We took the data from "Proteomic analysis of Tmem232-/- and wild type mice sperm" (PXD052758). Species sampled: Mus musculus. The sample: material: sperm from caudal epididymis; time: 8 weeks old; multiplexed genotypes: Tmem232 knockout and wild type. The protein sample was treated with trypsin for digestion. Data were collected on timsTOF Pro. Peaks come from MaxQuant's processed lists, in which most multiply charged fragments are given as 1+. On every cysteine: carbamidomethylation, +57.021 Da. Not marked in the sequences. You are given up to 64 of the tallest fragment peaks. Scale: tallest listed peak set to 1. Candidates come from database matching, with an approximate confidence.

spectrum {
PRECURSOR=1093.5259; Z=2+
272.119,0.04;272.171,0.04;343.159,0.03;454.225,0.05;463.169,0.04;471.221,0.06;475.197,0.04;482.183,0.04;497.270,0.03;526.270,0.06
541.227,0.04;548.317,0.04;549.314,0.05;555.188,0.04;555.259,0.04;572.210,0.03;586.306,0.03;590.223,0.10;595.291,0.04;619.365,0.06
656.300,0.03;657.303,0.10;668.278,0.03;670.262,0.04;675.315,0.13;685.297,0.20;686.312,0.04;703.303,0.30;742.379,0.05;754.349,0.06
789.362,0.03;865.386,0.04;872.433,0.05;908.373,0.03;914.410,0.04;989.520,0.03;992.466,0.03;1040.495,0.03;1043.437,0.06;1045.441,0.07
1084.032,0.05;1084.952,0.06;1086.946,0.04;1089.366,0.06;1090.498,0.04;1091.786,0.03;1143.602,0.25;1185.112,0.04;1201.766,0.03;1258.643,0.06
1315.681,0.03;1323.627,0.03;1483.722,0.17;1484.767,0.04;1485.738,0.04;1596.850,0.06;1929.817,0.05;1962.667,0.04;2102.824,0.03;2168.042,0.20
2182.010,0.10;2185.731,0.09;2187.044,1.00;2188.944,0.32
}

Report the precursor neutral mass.
Neutral mass: 2185.037 Da; formula: (m/z − 1.00728) × 2.

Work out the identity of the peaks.
272.171 [y2], 548.317 [y4], 619.365 [y5], 989.520 [y8], 1143.602 [y10], 1258.643 [y11], 1483.722 [y13], 742.379 [y13++], 1596.850 [y14], 343.159 [b3], 590.223 [b5], 703.303 [b6], 1043.437 [b9], 572.210 [b5-H2O], 685.297 [b6-H2O], 675.315 [a6], 454.225 [internal LPQD]

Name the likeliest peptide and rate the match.
QDVCSLPQDPGPCLAYLPR (confidence 98%)

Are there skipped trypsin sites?
There are none.

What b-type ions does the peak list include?
b3, b5, b6 and b9.